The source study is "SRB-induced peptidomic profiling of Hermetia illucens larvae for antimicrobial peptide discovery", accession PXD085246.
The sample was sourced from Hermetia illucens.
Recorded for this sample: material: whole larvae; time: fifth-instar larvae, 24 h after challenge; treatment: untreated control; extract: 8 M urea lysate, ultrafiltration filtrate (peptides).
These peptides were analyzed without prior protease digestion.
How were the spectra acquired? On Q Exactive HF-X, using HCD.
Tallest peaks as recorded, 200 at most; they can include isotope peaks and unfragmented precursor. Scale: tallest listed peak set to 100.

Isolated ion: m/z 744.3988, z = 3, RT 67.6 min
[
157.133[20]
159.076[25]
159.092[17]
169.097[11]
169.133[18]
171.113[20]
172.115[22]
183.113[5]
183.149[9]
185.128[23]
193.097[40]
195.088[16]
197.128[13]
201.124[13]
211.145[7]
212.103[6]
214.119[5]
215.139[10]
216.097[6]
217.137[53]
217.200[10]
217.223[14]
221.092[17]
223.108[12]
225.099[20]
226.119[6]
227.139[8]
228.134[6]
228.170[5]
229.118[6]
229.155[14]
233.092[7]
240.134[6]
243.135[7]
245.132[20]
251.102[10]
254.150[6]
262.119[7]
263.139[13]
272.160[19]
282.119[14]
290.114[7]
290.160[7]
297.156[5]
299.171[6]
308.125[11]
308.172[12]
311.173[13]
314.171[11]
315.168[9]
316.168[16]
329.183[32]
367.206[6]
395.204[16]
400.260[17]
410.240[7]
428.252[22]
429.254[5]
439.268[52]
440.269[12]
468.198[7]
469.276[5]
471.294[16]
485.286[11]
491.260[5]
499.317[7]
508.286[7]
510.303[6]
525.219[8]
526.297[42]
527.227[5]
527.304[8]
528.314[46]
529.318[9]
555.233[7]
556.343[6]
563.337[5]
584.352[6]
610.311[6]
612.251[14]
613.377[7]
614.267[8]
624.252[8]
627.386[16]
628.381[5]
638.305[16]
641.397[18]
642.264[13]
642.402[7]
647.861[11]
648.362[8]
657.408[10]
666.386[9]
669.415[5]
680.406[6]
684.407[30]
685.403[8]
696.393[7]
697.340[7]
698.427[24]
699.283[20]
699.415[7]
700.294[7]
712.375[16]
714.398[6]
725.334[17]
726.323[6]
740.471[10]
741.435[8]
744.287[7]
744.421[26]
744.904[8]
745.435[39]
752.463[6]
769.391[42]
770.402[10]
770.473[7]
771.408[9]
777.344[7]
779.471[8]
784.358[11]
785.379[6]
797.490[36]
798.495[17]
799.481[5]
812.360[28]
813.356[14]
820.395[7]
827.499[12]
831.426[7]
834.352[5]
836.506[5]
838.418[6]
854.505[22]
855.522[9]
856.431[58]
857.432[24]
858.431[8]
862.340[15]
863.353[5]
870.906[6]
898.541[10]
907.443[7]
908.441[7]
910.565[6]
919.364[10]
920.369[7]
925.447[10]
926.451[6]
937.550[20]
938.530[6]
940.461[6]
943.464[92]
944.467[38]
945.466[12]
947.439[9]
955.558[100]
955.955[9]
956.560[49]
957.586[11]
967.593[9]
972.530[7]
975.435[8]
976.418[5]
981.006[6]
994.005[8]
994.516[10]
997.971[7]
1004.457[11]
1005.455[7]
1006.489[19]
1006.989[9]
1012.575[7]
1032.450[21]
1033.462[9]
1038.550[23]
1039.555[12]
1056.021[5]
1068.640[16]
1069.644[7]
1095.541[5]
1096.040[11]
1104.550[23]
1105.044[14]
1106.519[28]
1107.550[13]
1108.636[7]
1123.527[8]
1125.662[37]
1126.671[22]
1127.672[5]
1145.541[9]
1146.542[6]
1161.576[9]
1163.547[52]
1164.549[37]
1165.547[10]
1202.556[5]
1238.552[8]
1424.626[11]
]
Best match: SAIGVKTLGAGLGYSSGWSHGLI (99%)
Modifications: none; Elemental formula: C101H159N27O30; Intensity explained: 40%; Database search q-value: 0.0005; Source protein: Uncharacterized protein (HERILL_LOCUS8684, A0A7R8URU7); Observed mass: 2230.175 Da; Residues the ladder does not order: S1-A2, T7-L8, H20-G21
Identified fragments: 159.08 is b2 | 159.09 is W immonium | 228.13 is int GLG | 254.15 is b3-H2O | 272.16 is b3 | 282.12 is int SHG | 290.11 is int GYS-H2O | 299.17 is int LGAG | 308.13 is int GYS | 308.17 is int HGL | 311.17 is b4-H2O | 329.18 is b4 | 395.20 is int SHGL | 410.24 is b5-H2O | 428.25 is b5 | 429.25 is b5 M+1 | 439.27 is y4 | 440.27 is y4 M+1 | 468.20 is int GWSH | 469.28 is b11-H2O²⁺ | 508.29 is y5-H2O | 526.30 is y5 | 527.30 is y5 M+1 | 556.34 is b6 | 563.34 is b13²⁺ | 712.38 is y6 | 752.46 is b8-H2O | 769.39 is y7 | 770.47 is b8 | 827.50 is b9 | 838.42 is y17²⁺ | 856.43 is y8 | 857.43 is y8 M+1 | 858.43 is y8 M+2 | 898.54 is b10 | 925.45 is y9-H2O | 926.45 is y9-H2O M+1 | 937.55 is b11-H2O | 938.53 is b11-NH3 | 943.46 is y9 | 944.47 is y9 M+1 | 945.47 is y9 M+2 | 955.56 is b11 | 956.56 is b11 M+1 | 994.01 is b21²⁺ | 1068.64 is b12 | 1069.64 is b12 M+1 | 1106.52 is y10 | 1108.64 is b13-NH3 | 1125.66 is b13 | 1126.67 is b13 M+1 | 1127.67 is b13 M+2 | 1145.54 is y11-H2O | 1146.54 is y11-H2O M+1 | 1163.55 is y11 | 1164.55 is y11 M+1 | 1165.55 is y11 M+2